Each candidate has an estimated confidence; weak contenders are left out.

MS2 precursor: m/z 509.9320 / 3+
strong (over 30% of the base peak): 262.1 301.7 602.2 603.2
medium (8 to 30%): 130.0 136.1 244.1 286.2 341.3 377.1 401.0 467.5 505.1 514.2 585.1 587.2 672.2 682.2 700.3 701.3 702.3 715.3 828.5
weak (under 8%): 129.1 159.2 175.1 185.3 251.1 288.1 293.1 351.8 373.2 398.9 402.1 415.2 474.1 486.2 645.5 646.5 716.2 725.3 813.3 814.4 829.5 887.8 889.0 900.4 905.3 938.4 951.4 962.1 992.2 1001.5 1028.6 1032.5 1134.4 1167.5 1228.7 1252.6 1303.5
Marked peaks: imm. W = 159.2 | y1+ = 175.1 | y2-H2O+ = 244.1 | y2+ = 262.1 | y5++ = 301.7 | y3+ = 377.1 | b3+ = 415.2 | y4+ = 505.1 | b5+ = 587.2 | y5+ = 602.2 | y5+ isotope = 603.2 | b6-H2O+ = 682.2 | b6+ = 700.3 | y6+ = 715.3 | y6+ isotope = 716.2 | b7+ = 813.3 | y7+ = 828.5 | y7+ isotope = 829.5 | y11+ = 1228.7
Call: LWDDGIILPQDSR (0.99)
Modified residues: none
Monoisotopic mass: 1526.7729 Da
Share of listed intensity explained: 61%
Cleavages seen: 10 of 12
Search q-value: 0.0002
Measured neutral mass: 1526.774 Da

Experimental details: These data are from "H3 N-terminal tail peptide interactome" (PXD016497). Source species: Xenopus laevis. The sample: material: egg extract; extract: biotinylated H3.3 N-terminal tail peptide pull-down, streptavidin beads. Proteolysis was carried out with trypsin. The instrument was Orbitrap Fusion, and the fragmentation method was HCD. Fragment m/z values are accurate only to about 0.5.